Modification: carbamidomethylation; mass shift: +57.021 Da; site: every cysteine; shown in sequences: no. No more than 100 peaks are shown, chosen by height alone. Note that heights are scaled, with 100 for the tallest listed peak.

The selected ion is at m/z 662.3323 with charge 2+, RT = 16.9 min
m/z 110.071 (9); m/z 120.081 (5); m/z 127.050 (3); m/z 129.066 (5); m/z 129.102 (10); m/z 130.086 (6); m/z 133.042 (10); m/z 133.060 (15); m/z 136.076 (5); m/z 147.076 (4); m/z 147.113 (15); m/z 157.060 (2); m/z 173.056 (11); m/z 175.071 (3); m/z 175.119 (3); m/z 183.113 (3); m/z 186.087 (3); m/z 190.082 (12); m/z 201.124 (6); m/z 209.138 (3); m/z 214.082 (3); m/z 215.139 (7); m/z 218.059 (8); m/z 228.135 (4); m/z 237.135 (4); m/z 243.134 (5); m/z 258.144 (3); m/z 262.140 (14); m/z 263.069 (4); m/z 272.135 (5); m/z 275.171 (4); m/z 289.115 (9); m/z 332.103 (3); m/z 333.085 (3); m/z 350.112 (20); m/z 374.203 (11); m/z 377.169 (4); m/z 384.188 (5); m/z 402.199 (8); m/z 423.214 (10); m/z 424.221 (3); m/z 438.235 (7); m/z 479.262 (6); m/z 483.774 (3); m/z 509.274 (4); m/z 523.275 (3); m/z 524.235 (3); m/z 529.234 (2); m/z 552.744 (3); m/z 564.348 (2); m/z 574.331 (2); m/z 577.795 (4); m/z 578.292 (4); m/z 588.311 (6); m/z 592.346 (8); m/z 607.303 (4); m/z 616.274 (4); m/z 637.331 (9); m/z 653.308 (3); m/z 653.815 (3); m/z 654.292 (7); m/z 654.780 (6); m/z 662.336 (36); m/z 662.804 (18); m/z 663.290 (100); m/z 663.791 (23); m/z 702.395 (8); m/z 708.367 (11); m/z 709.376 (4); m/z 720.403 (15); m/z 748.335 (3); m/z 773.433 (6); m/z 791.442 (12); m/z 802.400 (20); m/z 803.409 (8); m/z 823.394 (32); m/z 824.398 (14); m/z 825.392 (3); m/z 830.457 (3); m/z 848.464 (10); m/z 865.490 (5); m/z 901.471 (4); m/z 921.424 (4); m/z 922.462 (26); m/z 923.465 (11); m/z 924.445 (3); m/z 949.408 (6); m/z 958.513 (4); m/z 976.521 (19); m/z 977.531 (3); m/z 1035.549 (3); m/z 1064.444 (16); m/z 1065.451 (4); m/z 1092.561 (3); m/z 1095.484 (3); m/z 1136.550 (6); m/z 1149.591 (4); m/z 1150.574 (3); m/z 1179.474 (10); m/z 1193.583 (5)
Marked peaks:
y(1): 147.113
y(2): 275.171
y(3): 438.235
y(4): 509.274
y(6): 637.331
y(7): 708.367
y(8): 823.394
y(9): 922.462
y(10): 1035.549
y(11): 1092.561
y(12): 1149.591
b(2): 175.071
b(4): 289.115
b(5): 402.199
y(1)-18: 129.102
y(1)-17: 130.086
y(2)-17: 258.144
b(2)-18: 157.060
b(3)-18: 214.082
b(5)-18: 384.188
a(2): 147.076
a(5): 374.203
parent-17^2: 653.815
int GGL: 228.135
imm. Y: 136.076
y(7) iso1: 709.376
y(8) iso1: 824.398
y(9) iso1: 923.465
Rank 1: SSGGLVDAGAAYQK (0.99)
PTMs: none
Molecular formula: C56H90N16O21
Calculated monoisotopic mass: 1322.6466 Da
Error: +2.6 ppm
Bond coverage: 11 of 13
Observed mass: 1322.650 Da
Residues whose order the peaks leave open: G9-A10

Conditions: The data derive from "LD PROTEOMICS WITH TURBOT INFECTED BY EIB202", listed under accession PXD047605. Species: Scophthalmus maximus. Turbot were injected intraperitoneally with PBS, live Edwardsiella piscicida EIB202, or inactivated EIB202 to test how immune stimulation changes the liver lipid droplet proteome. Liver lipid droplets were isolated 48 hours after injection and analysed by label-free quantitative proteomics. Sample conditions: material: liver lipid droplets; time: 48 hours post-injection; treatment: PBS injection (control). The sample was digested using trypsin. The measurements used Q Exactive HF as the mass spectrometer and HCD for fragmentation.